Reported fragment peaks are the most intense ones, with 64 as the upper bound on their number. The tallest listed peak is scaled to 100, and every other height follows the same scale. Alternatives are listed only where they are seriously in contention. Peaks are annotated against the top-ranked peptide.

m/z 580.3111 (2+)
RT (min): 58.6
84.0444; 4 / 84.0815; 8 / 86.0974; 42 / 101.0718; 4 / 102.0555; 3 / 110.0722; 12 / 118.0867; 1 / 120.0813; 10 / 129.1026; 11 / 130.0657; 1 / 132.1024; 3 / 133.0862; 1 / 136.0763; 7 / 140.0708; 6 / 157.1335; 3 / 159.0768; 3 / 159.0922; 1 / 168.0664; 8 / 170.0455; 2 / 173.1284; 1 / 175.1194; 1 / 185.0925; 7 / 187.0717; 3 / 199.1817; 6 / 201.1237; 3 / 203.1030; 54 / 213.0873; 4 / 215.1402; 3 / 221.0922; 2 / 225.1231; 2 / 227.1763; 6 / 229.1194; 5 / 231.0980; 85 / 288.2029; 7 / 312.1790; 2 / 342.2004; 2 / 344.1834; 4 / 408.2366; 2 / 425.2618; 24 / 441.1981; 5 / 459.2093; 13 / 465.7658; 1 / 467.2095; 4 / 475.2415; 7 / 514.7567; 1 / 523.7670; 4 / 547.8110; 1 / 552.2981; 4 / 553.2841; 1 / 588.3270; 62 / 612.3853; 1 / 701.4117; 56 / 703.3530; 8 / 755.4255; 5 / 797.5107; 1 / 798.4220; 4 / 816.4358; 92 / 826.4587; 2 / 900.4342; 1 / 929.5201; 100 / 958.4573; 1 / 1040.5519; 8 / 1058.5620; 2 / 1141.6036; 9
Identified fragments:
y7	929.5201
y6	816.4358
b2	231.0980
y4	588.3270
y5	701.4117
a2	203.1030
immonium L/I	86.0974
y3	425.2618
b4	459.2093
immonium H	110.0722
y8-H2O	1040.5519
y2	288.2029
immonium Y	136.0763
internal LD	229.1194
b4-H2O	441.1981
b3	344.1834
y6-H2O	798.4220
immonium E-H2O	84.0444
b2-H2O	213.0873
immonium E	102.0555
internal LD-CO	201.1237
y1	132.1024
y3-NH3	408.2366
y8	1058.5620
internal LDI	342.2004
b8(2+)	514.7567
Sequence: TELDIYHRI, very high
PTMs: none
Calculated monoisotopic mass: 1158.6033 Da
Mass error: +3.7 ppm
Bond coverage: 8 of 8
Protein: Autophagy-related protein 9A (ATG9A, Q7Z3C6)
Neutral mass: 1158.608 Da
Order not fixed by the main ion series: none

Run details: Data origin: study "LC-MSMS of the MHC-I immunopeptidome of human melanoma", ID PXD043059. Origin (species): Homo sapiens. The sample: extract: MHC class I immunoprecipitated peptides. No protease step here; the peptides were measured undigested. Acquired on orbitrap.